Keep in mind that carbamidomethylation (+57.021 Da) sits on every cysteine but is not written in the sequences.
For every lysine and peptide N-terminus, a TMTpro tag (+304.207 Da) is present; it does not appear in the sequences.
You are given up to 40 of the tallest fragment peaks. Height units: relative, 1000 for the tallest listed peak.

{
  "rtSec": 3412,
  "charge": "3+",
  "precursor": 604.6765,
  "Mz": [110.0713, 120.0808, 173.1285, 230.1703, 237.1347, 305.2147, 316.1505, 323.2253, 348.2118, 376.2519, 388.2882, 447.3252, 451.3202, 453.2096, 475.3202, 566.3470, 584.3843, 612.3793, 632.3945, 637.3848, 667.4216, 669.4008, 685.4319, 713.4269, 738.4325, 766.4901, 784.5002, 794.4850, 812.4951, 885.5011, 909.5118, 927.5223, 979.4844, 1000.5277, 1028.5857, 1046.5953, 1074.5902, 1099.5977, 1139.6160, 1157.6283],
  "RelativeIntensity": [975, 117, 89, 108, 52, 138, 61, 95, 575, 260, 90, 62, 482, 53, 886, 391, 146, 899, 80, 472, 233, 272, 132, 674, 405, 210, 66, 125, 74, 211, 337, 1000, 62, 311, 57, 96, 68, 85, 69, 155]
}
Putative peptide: AVHTVDFTADK [high, 99%]
Formula: C69[13C]14H132N16[15N]4O24
Error: +0.1 ppm
Intensity explained: 87%
Bonds covered: 10 of 10
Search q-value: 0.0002
Protein match: U3 small nucleolar RNA-associated protein 15 homolog (Utp15, A2RRU3)
Taxon: Rattus norvegicus
Observed mass: 1811.008 Da
Explained peaks: 110.07 (H immonium); 120.08 (F immonium); 237.13 (int(VH)); 305.21 (tag ion); 316.15 (int(TVD)); 348.21 (b4-18^2); 376.25 (b1); 447.33 (a2); 451.32 (y1); 453.21 (int(HTVD)); 475.32 (b2); 566.35 (y2); 584.38 (a3); 612.38 (b3); 637.38 (y3); 685.43 (a4); 713.43 (b4); 738.43 (y4); 784.50 (a5); 794.49 (b5-18); 812.50 (b5); 885.50 (y5); 909.51 (b6-18); 927.52 (b6); 1000.53 (y6); 1046.60 (a7); 1074.59 (b7); 1099.60 (y7); 1157.63 (b8-18)

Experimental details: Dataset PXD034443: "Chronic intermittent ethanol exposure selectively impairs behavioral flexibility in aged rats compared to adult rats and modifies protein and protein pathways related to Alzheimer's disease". Species sampled: Rattus norvegicus. Conditions of this sample: material: hippocampus; time: young adult (8 weeks old at start); tmt mix: ethanol gavage and water gavage rats; fraction: 2. Proteolysis: trypsin. Instrument used: Q Exactive HF.